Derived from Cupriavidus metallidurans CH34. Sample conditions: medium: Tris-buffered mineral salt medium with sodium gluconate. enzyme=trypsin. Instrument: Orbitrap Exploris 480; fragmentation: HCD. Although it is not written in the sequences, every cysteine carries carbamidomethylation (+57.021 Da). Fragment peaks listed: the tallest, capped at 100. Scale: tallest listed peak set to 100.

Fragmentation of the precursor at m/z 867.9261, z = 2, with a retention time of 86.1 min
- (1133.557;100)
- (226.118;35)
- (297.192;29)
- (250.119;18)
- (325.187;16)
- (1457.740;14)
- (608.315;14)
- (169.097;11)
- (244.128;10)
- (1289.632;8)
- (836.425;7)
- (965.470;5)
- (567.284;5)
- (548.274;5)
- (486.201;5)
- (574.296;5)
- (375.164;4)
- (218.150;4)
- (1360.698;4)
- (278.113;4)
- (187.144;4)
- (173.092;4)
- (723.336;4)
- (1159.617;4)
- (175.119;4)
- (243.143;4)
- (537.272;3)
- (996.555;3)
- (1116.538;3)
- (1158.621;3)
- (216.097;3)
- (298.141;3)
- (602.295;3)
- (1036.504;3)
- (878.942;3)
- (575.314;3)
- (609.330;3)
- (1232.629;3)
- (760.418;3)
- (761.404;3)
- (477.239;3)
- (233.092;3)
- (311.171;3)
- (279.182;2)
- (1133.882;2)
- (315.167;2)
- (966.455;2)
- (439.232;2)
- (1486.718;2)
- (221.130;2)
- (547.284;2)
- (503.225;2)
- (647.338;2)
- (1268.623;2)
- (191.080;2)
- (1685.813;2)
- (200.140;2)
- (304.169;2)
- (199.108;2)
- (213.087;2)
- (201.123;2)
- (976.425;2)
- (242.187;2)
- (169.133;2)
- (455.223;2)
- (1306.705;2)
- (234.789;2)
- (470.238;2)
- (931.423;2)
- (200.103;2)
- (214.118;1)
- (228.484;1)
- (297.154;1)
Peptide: NYPAGVPAEIDASQFR
Est. probability: 0.99
Other possibilities: none
Chemical formula: C77H115N21O25
Calculated mass: 1733.8373 Da
Mass error: +0.2 ppm
Cleavages seen: 12 of 15
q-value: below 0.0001
From protein: Long-chain-fatty-acid--CoA ligase (fadD, Q1LIK6)
Precursor neutral mass: 1733.838 Da
Marked peaks: int PA = 169.097, y1 = 175.119, int SQ = 216.097, int PAG = 226.118, a2 = 250.119, b2 = 278.113, int PAE = 298.141, int PAGV = 325.187, b3 = 375.164, b5-NH3 = 486.201, b5 = 503.225, y4 = 537.272, y10 2+ = 567.284, a6 = 574.296, b6 = 602.295, y5 = 608.315, y6 = 723.336, y7 = 836.425, y8 = 965.470, y9 = 1036.504, y10-NH3 = 1116.538, y10 = 1133.557, y11 = 1232.629, y12 = 1289.632, y13 = 1360.698, y14 = 1457.740